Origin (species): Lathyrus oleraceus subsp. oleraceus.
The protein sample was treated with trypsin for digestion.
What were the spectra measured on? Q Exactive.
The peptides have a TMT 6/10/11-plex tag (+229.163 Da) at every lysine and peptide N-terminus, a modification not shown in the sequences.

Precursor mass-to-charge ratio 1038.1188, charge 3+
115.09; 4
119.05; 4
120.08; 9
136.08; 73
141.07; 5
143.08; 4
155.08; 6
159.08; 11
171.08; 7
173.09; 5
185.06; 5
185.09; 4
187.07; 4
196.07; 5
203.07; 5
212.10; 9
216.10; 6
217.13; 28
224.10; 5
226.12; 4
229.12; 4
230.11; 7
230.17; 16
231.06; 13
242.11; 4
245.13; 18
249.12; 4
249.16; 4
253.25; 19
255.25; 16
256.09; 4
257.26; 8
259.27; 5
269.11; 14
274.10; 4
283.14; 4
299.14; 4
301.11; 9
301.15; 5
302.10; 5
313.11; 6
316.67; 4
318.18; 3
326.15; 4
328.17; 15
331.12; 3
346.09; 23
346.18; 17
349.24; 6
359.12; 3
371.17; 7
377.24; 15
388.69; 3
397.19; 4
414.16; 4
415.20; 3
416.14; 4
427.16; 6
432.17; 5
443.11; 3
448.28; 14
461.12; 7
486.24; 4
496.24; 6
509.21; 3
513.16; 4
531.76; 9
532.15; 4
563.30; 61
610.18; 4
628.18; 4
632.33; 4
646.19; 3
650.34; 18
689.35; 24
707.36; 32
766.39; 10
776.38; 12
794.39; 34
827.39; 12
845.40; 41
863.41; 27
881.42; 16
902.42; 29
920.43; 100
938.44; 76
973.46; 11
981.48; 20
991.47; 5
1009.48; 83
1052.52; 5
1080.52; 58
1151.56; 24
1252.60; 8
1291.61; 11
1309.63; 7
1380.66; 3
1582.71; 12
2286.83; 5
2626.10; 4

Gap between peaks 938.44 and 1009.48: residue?
The separation is 71.04, consistent with alanine (A) at residue mass 71.04.

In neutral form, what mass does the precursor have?
First m/z − 1.00728, then × 3: 3111.335 Da.

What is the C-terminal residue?
The residue is serine (S).

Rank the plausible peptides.
FADSGSSGAAATGASDPFTSAGGADDDDLYS (0.99)

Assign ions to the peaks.
920.43 b8-H2O+ | 1009.48 b9+ | 938.44 b8+ | 136.08 immonium Y | 563.30 b3+ | 1080.52 b10+ | 794.39 b6+ | 707.36 b5+ | 217.13 internal PF-CO | 863.41 b7-H2O+ | 689.35 b5-H2O+ | 1151.56 b11+ | 346.09 internal DDD | 981.48 a9+ | 245.13 internal PF | 650.34 b4+ | 346.18 internal PFT | 230.17 whole tag | 881.42 b7+ | 377.24 b1+ | 328.17 internal PFT-H2O | 269.11 y2+ | 448.28 b2+ | 231.06 internal DD | 1582.71 b16+ | 776.38 b6-H2O+ | 159.08 internal TG | 1291.61 b13-H2O+ | 766.39 a6+ | 120.08 immonium F | 212.10 internal ATG-H2O | 301.11 internal GGAD | 1252.60 b12+ | 1309.63 b13+ | 230.11 internal ATG | 461.12 internal DDDD | 155.08 internal AT-H2O | 216.10 internal SGA | 349.24 a1+ | 141.07 internal TG-H2O | 1052.52 a10+ | 173.09 internal AT | 302.10 internal ADD | 301.15 internal AATG | 203.07 internal DS | 991.47 b9-H2O+ | 185.06 internal DS-H2O | 115.09 internal AA-CO | 249.12 internal FT | 187.07 internal AD | 256.09 internal ADS-H2O | 274.10 internal ADS | 632.33 b4-H2O+ | 143.08 internal AA | 331.12 internal ADSG | 359.12 internal GADD | 1380.66 b14+

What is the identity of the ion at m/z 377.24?
For m/z 377.24, the assignment is b1+: the first residue (F), charge 1+.